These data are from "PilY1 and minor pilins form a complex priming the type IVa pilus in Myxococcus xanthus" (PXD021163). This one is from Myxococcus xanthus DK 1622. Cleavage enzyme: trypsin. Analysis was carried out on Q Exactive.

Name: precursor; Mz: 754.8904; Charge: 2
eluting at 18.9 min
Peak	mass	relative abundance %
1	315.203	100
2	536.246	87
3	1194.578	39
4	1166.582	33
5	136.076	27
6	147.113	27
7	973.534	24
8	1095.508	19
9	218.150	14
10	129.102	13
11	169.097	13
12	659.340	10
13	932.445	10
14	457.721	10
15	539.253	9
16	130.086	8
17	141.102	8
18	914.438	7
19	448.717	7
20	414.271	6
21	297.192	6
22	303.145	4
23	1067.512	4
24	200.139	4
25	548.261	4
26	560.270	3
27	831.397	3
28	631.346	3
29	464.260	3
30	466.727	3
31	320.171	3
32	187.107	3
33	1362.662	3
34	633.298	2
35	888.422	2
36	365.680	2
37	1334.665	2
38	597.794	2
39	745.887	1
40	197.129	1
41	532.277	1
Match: YRTDPPTTYVPAK, probability 99%
Elemental formula: C69H105N17O21; Calculated monoisotopic mass: 1507.7671 Da; Precursor mass error: -0.6 ppm; Explained intensity: 97%; Cleavages seen: 10 of 12; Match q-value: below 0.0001; Residues whose order the peaks leave open: Y1-R2, T3-D4
Explained peaks: {"129.102": "y(1)-H2O", "130.086": "y(1)-NH3", "136.076": "immonium Y", "141.102": "internal-PA-CO", "147.113": "y(1)", "169.097": "internal-PA", "197.129": "internal-VP", "200.139": "y(2)-H2O", "218.150": "y(2)", "297.192": "y(3)-H2O", "303.145": "b(2)-NH3", "315.203": "y(3)", "320.171": "b(2)", "365.680": "b(6)^2", "414.271": "y(4)", "457.721": "b(8)-H2O^2", "466.727": "b(8)^2", "536.246": "b(4)", "539.253": "b(9)-H2O^2", "548.261": "b(9)^2", "560.270": "internal-PPTTY", "597.794": "b(10)^2", "633.298": "b(5)", "659.340": "internal-PPTTYV", "745.887": "prec-H2O^2", "831.397": "b(7)", "914.438": "b(8)-H2O", "932.445": "b(8)", "973.534": "y(9)", "1067.512": "a(9)", "1095.508": "b(9)", "1166.582": "a(10)", "1194.578": "b(10)", "1334.665": "a(12)", "1362.662": "b(12)"}